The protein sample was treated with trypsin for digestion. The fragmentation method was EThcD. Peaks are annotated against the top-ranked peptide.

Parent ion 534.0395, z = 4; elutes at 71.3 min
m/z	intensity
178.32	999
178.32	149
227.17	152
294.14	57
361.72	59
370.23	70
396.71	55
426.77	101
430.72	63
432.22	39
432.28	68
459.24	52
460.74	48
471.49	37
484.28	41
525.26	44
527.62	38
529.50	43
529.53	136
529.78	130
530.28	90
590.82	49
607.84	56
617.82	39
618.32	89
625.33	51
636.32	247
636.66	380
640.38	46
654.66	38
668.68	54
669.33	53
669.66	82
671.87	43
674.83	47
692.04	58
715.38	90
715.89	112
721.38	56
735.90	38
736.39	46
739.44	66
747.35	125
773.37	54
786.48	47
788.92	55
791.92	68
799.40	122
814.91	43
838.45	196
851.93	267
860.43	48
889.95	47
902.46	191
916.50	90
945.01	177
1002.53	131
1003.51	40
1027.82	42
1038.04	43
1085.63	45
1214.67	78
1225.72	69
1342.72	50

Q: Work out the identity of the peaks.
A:
227.17 → b2+
396.71 → z7++
432.28 → c4+
459.24 → z4+
460.74 → z8++
525.26 → z9++
529.53 → precursor-H2O++++
529.78 → precursor-NH3++++
590.82 → b11-NH3++
607.84 → c11++
625.33 → y11++
636.32 → y17+++
636.66 → y17+++ iso1
668.68 → c18+++
671.87 → c12++
674.83 → z12++
715.38 → c13++
715.89 → c13++ iso1
786.48 → c7+
788.92 → c14++
838.45 → c15++
851.93 → z15++
902.46 → z16++
916.50 → c16++
945.01 → c17++
1002.53 → c18++
1085.63 → c10+
1214.67 → c11+
1342.72 → c12+

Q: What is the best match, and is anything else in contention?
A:
#1 LLSTRPTDAIEQSFVRGDK (confidence 0.99)

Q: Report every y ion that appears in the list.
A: y11 and y17.

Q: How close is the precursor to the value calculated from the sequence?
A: The calculated value is m/z 534.0379, and the resulting error is +3.0 ppm.

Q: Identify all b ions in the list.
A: b2.